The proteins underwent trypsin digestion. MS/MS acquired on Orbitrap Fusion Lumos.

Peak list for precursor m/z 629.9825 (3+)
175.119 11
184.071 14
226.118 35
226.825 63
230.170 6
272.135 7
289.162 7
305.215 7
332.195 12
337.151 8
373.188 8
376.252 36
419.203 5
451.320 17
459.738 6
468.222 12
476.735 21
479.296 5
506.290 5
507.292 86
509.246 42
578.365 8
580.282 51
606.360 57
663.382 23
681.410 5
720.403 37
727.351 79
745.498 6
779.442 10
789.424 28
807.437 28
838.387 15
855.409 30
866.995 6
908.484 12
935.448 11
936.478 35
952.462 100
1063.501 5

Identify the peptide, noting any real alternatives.
[+304.2071]-AMVGGSEPQFAGYNR
Probability: 0.99
Also possible: nothing close

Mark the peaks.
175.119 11 y(1)
184.071 14 unassigned
226.118 35 int(PQ)
226.825 63 unassigned
230.170 6 unassigned
272.135 7 y(2)-NH3
289.162 7 y(2)
305.215 7 cleaved tag
332.195 12 unassigned
337.151 8 unassigned
373.188 8 int(PQF)
376.252 36 b(1)
419.203 5 unassigned
451.320 17 unassigned
459.738 6 unassigned
468.222 12 y(8)-NH3^2+
476.735 21 y(8)^2+
479.296 5 a(2)
506.290 5 unassigned
507.292 86 b(2)
509.246 42 y(4)
578.365 8 a(3)
580.282 51 y(5)
606.360 57 b(3)
663.382 23 b(4)
681.410 5 unassigned
720.403 37 b(5)
727.351 79 y(6)
745.498 6 unassigned
779.442 10 a(6)
789.424 28 b(6)-H2O
807.437 28 b(6)
838.387 15 y(7)-NH3
855.409 30 y(7)
866.995 6 unassigned
908.484 12 a(7)
935.448 11 unassigned
936.478 35 b(7)
952.462 100 y(8)
1063.501 5 y(9)-H2O

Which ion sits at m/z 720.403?
Ion b(5) is the peak at m/z 720.403: the first 5 residues (AMVGG), charge 1+.